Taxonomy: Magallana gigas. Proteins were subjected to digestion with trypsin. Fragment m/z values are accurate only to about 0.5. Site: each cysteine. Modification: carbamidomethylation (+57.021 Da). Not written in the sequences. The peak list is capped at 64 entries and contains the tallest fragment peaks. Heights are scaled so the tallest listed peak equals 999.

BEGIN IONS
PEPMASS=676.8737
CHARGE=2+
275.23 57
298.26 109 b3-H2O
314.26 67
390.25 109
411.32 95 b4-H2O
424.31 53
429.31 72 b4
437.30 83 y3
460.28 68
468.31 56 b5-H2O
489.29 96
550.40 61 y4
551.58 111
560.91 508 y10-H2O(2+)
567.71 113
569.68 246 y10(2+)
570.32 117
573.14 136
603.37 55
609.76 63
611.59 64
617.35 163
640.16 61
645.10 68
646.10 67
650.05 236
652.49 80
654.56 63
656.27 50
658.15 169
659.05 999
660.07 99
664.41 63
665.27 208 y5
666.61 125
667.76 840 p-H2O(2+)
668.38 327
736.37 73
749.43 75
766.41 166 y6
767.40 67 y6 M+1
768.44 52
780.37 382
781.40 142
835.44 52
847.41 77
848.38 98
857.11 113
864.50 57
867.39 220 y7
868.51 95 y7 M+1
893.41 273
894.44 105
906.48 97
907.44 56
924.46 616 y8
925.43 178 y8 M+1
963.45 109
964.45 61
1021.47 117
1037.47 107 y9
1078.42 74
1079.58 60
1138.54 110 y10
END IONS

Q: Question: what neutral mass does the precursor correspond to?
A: It is 1351.733 Da, since (m/z − 1.00728) × 2 gives that value.

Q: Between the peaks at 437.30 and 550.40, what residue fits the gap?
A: The residue mass of leucine or isoleucine (L/I) is 113.08, which matches the gap of 113.10.

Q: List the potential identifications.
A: LTTLGTTDLYVR
Chance of being right: 0.99
Next best: n/a

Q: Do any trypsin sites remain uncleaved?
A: None.

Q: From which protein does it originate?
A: Ficolin-2 (CGI_10007993, K1QDU2), residues 43 to 54; it is shared, with other genes numbering 4.